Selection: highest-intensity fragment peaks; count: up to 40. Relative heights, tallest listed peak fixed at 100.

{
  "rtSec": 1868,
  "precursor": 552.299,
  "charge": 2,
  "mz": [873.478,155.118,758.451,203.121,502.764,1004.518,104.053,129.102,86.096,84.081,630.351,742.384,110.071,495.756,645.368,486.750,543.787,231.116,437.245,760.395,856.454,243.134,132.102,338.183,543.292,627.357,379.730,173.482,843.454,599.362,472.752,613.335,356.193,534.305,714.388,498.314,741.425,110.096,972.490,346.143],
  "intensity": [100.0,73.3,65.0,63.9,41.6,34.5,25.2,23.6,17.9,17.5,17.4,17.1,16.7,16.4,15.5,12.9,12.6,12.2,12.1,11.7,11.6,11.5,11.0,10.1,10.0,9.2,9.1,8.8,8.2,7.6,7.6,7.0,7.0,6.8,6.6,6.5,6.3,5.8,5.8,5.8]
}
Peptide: VMDKRVNEL
Match confidence: high
Competing matches: nothing close
Modifications: none; Monoisotopic mass: 1102.5805 Da; Explained intensity: 66%; Cleavages seen: 5 of 8; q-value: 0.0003; Organism: Homo sapiens; Order taken from the database: K4-N7
Labelled peaks:
84.081  immonium K-NH3
86.096  immonium L/I
104.053  immonium M
132.102  y1
203.121  a2
231.116  b2
243.134  y2-H2O
346.143  b3
379.730  y6^2+
437.245  y7^2+
486.750  b8^2+
498.314  int(KRVN)
502.764  y8^2+
543.292  precursor-H2O^2+
543.787  precursor-NH3^2+
613.335  y5-NH3
741.425  y6-NH3
758.451  y6
843.454  b7
856.454  y7-NH3
873.478  y7
972.490  b8
1004.518  y8

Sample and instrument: The sample comes from Homo sapiens. Data were acquired on peptides that had not been treated with a protease. Fragment spectra were generated by HCD and measured on Orbitrap Fusion.